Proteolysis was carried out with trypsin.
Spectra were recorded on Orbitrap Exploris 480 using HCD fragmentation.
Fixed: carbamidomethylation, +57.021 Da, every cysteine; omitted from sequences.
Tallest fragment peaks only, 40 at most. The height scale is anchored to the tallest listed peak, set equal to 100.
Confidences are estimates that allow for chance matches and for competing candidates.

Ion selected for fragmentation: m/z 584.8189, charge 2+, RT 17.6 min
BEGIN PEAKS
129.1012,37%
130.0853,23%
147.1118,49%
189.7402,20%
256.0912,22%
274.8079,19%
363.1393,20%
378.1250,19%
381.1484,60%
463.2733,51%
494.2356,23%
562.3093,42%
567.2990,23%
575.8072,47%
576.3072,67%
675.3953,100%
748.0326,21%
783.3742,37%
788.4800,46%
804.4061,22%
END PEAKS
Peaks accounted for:
- y(1)-H2O, 129.1012
- y(1)-NH3, 130.0853
- y(1), 147.1118
- b(3)-H2O, 363.1393
- b(3), 381.1484
- y(9)^2+, 463.2733
- b(4), 494.2356
- y(6), 562.3093
- precursor-H2O^2+, 575.8072
- precursor-NH3^2+, 576.3072
- y(7), 675.3953
- y(8), 788.4800
Match: ENHIIASGSIK
Reliability: firm, 99%
Modified residues: none | Calculated mass: 1167.6248 Da | Explained intensity: 75% | Backbone bonds with an ion: 5 of 10 | Observed mass: 1167.623 Da | Stretches of unproven order: E1-N2, A6-I10